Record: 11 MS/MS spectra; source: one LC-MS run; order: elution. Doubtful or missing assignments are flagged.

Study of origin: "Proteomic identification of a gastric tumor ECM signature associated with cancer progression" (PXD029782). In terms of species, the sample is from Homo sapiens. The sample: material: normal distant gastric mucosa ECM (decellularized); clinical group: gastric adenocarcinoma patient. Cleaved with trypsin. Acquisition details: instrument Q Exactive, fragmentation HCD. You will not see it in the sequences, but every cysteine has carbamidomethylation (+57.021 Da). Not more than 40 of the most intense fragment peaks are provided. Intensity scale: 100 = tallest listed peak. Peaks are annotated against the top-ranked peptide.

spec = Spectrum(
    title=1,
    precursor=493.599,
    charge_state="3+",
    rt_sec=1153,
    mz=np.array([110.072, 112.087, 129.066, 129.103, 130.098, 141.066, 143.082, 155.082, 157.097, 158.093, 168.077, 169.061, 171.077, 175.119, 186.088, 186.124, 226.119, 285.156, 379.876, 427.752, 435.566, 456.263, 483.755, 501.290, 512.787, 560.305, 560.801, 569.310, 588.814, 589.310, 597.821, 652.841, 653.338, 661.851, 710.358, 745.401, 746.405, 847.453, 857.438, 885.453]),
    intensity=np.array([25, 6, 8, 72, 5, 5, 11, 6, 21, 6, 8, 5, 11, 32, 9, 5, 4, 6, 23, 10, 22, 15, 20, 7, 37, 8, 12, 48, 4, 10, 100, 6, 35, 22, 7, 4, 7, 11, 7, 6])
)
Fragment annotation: 175.119 = y1 +R, 501.290 = y4 +P(ox)GR, 427.752 = y8²⁺, 456.263 = y9²⁺ +G, 512.787 = y10²⁺ +P(ox), 569.310 = y11²⁺ +P(ox), 597.821 = y12²⁺ +G, 661.851 = y13²⁺ +Q, 157.097 = b2 +GV, 285.156 = b3 +Q, 652.841 = b14²⁺, 158.093 = y1-NH3, 560.801 = y11-NH3²⁺, 589.310 = y12-NH3²⁺, 653.338 = y13-NH3²⁺, 129.103 = a2, 129.066 = AG internal, 143.082 = GP(ox)-CO internal, 155.082 = GP internal, 171.077 = GP(ox) internal, 186.088 = QG internal, 186.124 = GK internal, 226.119 = GPA internal, 112.087 = immonium R-NH3
Putative peptide: GVQGP(ox)P(ox)GPAGKP(ox)GRR (confidence 75%)

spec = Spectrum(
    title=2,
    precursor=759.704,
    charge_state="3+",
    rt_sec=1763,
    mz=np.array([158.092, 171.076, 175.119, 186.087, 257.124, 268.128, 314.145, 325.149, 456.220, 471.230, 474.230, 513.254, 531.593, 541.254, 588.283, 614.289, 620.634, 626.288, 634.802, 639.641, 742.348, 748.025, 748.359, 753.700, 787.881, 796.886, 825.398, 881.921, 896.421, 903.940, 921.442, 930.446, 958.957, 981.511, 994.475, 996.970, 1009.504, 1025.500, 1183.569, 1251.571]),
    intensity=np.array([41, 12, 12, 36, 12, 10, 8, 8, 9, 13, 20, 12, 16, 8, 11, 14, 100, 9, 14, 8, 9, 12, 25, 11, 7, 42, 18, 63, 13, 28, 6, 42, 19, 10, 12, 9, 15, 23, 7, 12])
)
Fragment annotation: 175.119 = y1 +R, 634.802 = y13²⁺, 903.940 = y19²⁺, 996.970 = y21²⁺ +GE, 471.230 = b5, 896.421 = b10, 1009.504 = b11 +L, 158.092 = y1-NH3, 541.254 = y11-NH3²⁺, 1251.571 = y13-NH3, 626.288 = y13-NH3²⁺, 981.511 = a11, 753.700 = prec-H2O³⁺, 268.128 = P(ox)GP internal, 325.149 = GPP(ox)G internal, 456.220 = RGEP(ox) internal
Putative peptide: GARGEP(ox)GPTGLP(ox)GPP(ox)GERGGP(ox)GSR (confidence 30%) or GARGEP(ox)GPTGLP(ox)GP(ox)P(ox)GERGGPGSR (confidence 5%)
Same sequence; the site is what is uncertain.

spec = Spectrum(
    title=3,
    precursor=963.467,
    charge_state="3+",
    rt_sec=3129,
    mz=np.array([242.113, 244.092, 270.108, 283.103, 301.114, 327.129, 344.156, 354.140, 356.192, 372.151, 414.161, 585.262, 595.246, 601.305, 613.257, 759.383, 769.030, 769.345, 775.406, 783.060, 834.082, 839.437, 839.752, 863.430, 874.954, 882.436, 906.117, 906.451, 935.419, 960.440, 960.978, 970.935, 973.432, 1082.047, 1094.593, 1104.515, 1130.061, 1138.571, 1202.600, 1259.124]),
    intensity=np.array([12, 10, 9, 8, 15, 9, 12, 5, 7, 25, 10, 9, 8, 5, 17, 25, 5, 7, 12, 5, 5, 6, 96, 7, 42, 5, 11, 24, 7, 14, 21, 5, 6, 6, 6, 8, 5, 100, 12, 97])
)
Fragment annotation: 1094.593 = y12, 775.406 = y16²⁺, 839.437 = y18²⁺ +GA, 874.954 = y19²⁺ +A, 960.978 = y21²⁺ +GD, 1082.047 = y24²⁺ +GGK, 1138.571 = y25²⁺ +P(ox), 1202.600 = y27²⁺ +GA, 1259.124 = y28²⁺ +P(ox), 882.436 = y30³⁺ +GA, 906.117 = y31³⁺ +A, 244.092 = b3 +GDA, 301.114 = b4 +G, 372.151 = b5 +A, 613.257 = b8 +P(ox)GA, 1130.061 = y25-NH3²⁺, 283.103 = b4-H2O, 354.140 = b5-H2O, 595.246 = b8-H2O, 344.156 = a5, 585.262 = a8, 242.113 = GAP(ox) internal, 356.192 = P(ox)GGK internal, 906.451 = y31³⁺ isotope
Putative peptide: GDAGAP(ox)GAP(ox)GGKGDAGAP(ox)GERGPP(ox)GLAGAP(ox)GLR (confidence 35%)

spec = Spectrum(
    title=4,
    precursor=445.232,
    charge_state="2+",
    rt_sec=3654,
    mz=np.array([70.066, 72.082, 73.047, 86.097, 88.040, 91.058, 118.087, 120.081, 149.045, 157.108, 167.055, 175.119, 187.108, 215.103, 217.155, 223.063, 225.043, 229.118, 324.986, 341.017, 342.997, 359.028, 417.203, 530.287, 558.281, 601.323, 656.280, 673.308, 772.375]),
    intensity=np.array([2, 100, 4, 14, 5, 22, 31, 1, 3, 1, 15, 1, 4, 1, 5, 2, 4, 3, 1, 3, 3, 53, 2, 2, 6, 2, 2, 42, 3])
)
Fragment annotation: 118.087 = y1 +V, 217.155 = y2 +V, 558.281 = b5, 673.308 = b6 +D, 772.375 = b7 +V, 656.280 = b6-NH3, 530.287 = a5, 187.108 = DV-CO internal, 215.103 = DV internal, 229.118 = LD internal, 72.082 = immonium V, 86.097 = immonium L/I, 88.040 = immonium D
Putative peptide: RCGALDVV (confidence 55%)

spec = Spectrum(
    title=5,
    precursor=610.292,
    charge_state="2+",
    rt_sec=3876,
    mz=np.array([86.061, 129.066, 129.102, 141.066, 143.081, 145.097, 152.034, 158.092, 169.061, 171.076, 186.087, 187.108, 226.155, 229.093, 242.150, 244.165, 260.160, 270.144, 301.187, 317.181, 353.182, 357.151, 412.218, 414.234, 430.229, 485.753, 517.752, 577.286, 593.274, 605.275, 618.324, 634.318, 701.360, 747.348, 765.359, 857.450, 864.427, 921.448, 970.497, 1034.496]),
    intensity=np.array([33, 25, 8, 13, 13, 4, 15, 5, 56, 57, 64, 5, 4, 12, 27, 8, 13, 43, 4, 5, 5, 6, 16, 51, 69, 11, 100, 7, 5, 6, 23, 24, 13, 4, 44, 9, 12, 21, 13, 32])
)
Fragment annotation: 260.160 = y2 +P(ox)K, 317.181 = y3 +G, 430.229 = y4 +P(ox), 634.318 = y6 +GF, 765.359 = y7 +M, 864.427 = y8 +V, 921.448 = y9 +G, 1034.496 = y10 +P(ox), 517.752 = y10²⁺, 186.087 = b2 +GQ, 129.102 = y1-H2O, 242.150 = y2-H2O, 412.218 = y4-H2O, 169.061 = b2-NH3, 158.092 = a2, 143.081 = P(ox)G-CO internal, 171.076 = P(ox)G internal, 270.144 = P(ox)GV internal, 605.275 = P(ox)GVMGF internal
Putative peptide: GQP(ox)GVMGFP(ox)GP(ox)K (confidence 65%) or GQP(ox)GVM(ox)GFP(ox)GPK (confidence 5%)
Same sequence; the site is what is uncertain.

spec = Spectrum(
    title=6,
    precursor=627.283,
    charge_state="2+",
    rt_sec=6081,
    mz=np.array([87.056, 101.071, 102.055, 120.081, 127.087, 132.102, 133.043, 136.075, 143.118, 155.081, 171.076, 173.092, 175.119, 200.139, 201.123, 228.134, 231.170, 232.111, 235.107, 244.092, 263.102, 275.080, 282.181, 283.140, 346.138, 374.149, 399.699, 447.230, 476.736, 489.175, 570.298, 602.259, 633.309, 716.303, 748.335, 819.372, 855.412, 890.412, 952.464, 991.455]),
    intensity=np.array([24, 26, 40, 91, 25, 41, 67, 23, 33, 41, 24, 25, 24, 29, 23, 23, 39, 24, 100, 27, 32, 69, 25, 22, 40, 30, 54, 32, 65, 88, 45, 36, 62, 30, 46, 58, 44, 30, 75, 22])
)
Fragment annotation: 175.119 = y1 +R, 447.230 = y4 +GQS, 633.309 = y5 +W, 748.335 = y6 +D, 819.372 = y7 +A, 890.412 = y8 +A, 991.455 = y9 +T, 263.102 = b2 +N(deam)F, 346.138 = b3-H2O, 235.107 = a2, 101.071 = immonium Q, 120.081 = immonium F
Putative peptide: N(deam)FTAADWGQSR (confidence 90%)
Bond coverage: 7 of 10

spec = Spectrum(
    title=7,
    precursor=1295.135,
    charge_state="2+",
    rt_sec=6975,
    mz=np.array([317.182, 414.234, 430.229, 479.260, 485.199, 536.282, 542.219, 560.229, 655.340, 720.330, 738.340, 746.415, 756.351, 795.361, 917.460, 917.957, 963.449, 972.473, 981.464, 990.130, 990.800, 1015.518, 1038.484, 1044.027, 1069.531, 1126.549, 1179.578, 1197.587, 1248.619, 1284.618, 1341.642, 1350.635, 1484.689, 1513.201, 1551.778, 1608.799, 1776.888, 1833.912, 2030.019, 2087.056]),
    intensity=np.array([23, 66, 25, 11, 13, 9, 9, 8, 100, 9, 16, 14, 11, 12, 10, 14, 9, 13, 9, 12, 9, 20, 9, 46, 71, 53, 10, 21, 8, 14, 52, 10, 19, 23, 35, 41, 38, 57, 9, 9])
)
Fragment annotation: 414.234 = y4, 655.340 = y7 +P(ox)GA, 972.473 = y10 +P(ox)GF, 1069.531 = y11 +P, 1126.549 = y12 +G, 1197.587 = y13 +A, 1284.618 = y14 +S, 1341.642 = y15 +G, 1551.778 = y17 +PI, 1608.799 = y18 +G, 1776.888 = y20 +PA, 1833.912 = y21 +G, 917.460 = y21²⁺, 2030.019 = y23 +PV, 1015.518 = y23²⁺, 2087.056 = y24 +G, 1044.027 = y24²⁺, 560.229 = b7, 756.351 = b9 +PV, 981.464 = b12 +GPA, 1038.484 = b13 +G, 1248.619 = b15 +PI, 485.199 = b6-H2O, 542.219 = b7-H2O, 738.340 = b9-H2O, 795.361 = b10-H2O, 963.449 = b12-H2O, 479.260 = PVGPAG internal, 917.957 = y21²⁺ isotope
Putative peptide: GSDGSVGPVGPAGPIGSAGPP(ox)GFP(ox)GAP(ox)GPK (confidence 35%) or GSDGSVGPVGPAGPIGSAGPP(ox)GFP(ox)GAPGP(ox)K (confidence 30%) or GSDGSVGPVGPAGPIGSAGPP(ox)GFPGAP(ox)GP(ox)K (confidence 5%)
Same sequence; the site is what is uncertain.

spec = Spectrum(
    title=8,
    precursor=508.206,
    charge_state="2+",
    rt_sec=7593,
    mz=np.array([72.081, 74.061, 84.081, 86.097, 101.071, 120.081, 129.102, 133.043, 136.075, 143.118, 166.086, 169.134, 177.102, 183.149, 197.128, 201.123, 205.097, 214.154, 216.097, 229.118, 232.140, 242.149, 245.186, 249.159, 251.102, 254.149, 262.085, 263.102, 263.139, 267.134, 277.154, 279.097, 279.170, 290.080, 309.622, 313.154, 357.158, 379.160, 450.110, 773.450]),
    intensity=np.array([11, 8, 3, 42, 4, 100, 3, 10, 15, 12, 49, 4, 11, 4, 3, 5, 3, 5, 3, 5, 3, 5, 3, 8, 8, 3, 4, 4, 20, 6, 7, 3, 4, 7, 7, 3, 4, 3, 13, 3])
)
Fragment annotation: 166.086 = y1 +F, 313.154 = y2 +F, 290.080 = b2 +CE, 450.110 = b3 +C, 133.043 = a1, 262.085 = a2, 169.134 = PV-CO internal, 177.102 = GF-CO internal, 197.128 = PV internal, 205.097 = GF internal, 254.149 = PVG internal, 357.158 = CPV internal, 72.081 = immonium V, 120.081 = immonium F
Putative peptide: CECPVGFF (confidence 95%)
Bond coverage: 4 of 7

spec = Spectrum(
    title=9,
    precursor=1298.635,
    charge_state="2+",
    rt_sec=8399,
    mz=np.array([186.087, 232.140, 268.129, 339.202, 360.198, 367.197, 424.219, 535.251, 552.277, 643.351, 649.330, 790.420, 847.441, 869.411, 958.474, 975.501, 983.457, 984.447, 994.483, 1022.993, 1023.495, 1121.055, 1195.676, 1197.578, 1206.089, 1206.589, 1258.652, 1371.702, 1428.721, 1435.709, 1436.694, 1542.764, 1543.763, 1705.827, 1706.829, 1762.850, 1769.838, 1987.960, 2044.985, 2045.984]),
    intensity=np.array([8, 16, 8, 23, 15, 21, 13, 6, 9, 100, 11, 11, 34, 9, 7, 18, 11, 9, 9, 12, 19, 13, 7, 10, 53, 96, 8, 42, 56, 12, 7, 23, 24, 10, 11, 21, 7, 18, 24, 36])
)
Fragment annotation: 232.140 = y2 +GR, 360.198 = y3 +Q, 643.351 = y6 +P(ox)GL, 790.420 = y7 +F, 847.441 = y8 +G, 975.501 = y9 +Q, 1258.652 = y12 +P(ox)GL, 1371.702 = y13 +P(ox), 1428.721 = y14 +G, 1542.764 = y15 +N, 1705.827 = y16 +Y, 1762.850 = y17 +G, 1987.960 = y19 +PQ, 994.483 = y19²⁺, 2044.985 = y20 +G, 1022.993 = y20²⁺, 1121.055 = y22²⁺ +PV, 1206.089 = y24²⁺ +P(ox)G, 186.087 = b2 +GQ, 552.277 = b6, 958.474 = y9-NH3, 1197.578 = y24-NH3²⁺, 535.251 = b6-NH3, 268.129 = P(ox)GP internal, 367.197 = P(ox)GPV internal, 424.219 = P(ox)GPVG internal, 1023.495 = y20²⁺ isotope, 1206.589 = y24²⁺ isotope, 1543.763 = y15 isotope, 1706.829 = y16 isotope, 2045.984 = y20 isotope
Putative peptide: GQP(ox)GPVGPQGYNGP(ox)P(ox)GLQGFP(ox)GLQGR (confidence 70%)

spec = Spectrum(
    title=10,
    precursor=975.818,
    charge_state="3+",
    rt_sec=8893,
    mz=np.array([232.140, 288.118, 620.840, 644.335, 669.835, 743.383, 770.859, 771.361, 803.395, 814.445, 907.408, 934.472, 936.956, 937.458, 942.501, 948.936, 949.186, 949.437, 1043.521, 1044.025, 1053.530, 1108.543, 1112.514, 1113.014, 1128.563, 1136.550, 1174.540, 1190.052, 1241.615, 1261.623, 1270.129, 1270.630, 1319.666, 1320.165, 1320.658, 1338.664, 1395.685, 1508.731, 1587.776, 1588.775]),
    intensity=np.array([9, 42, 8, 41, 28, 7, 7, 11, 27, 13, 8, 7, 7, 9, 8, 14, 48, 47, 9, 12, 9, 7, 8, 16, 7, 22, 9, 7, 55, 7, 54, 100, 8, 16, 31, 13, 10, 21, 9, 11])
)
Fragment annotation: 232.140 = y2 +GR, 644.335 = y6, 814.445 = y8 +GL, 942.501 = y9 +Q, 1128.563 = y11 +GE, 1241.615 = y12 +P(ox), 1338.664 = y13 +P, 669.835 = y13²⁺, 1395.685 = y14 +G, 1508.731 = y15 +P(ox), 803.395 = y16²⁺ +P, 936.956 = y19²⁺ +PP(ox)G, 1043.521 = y21²⁺ +RG, 1136.550 = y23²⁺ +GE, 1270.129 = y26²⁺ +GPL, 1319.666 = y27²⁺ +V, 288.118 = b3 +TGE, 1053.530 = b11, 1320.658 = b14 +PP(ox)G, 1587.776 = b17 +PP(ox)G, 1261.623 = y26-NH3²⁺, 937.458 = y19²⁺ isotope, 1044.025 = y21²⁺ isotope, 1270.630 = y26²⁺ isotope, 1320.165 = y27²⁺ isotope, 1588.775 = b17 isotope
Putative peptide: TGEVGPLGERGPP(ox)GPP(ox)GPP(ox)GEQGLP(ox)GLEGR (confidence 60%) or TGEVGPLGERGPP(ox)GPP(ox)GP(ox)PGEQGLP(ox)GLEGR (confidence 5%)
Same sequence; the site is what is uncertain.

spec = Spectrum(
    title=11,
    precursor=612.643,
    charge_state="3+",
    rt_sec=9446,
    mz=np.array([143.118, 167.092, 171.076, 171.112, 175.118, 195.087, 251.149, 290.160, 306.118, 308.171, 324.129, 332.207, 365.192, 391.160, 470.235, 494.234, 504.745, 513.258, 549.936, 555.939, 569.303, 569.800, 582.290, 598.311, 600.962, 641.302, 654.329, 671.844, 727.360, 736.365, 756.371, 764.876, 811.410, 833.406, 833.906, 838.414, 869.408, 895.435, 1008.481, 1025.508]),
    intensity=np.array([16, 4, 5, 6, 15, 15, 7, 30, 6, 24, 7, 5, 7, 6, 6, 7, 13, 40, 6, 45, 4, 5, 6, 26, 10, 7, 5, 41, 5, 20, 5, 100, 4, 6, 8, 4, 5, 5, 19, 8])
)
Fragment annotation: 175.118 = y1 +R, 1025.508 = y10, 513.258 = y10²⁺, 569.800 = y11²⁺ +L, 598.311 = y12²⁺ +G, 671.844 = y13²⁺ +F, 736.365 = y14²⁺ +E, 764.876 = y15²⁺ +G, 833.406 = y16²⁺ +H, 555.939 = y16³⁺, 171.112 = b2 +GL, 308.171 = b3 +H, 365.192 = b4 +G, 494.234 = b5 +E, 641.302 = b6 +F, 811.410 = b8 +GL, 654.329 = y6-NH3, 838.414 = y8-NH3, 895.435 = y9-NH3, 1008.481 = y10-NH3, 504.745 = y10-NH3²⁺, 727.360 = y14-H2O²⁺, 290.160 = b3-H2O, 143.118 = a2, 167.092 = HG-CO internal, 171.076 = P(ox)G internal, 195.087 = HG internal, 251.149 = LH internal, 306.118 = HGE-H2O internal, 324.129 = HGE internal, 391.160 = GEFG internal, 833.906 = y16²⁺ isotope
Putative peptide: GLHGEFGLP(ox)GP(ox)AGPRGER (confidence 35%) or GLHGEFGLP(ox)GPAGP(ox)RGER (confidence 5%)
Same sequence; the site is what is uncertain.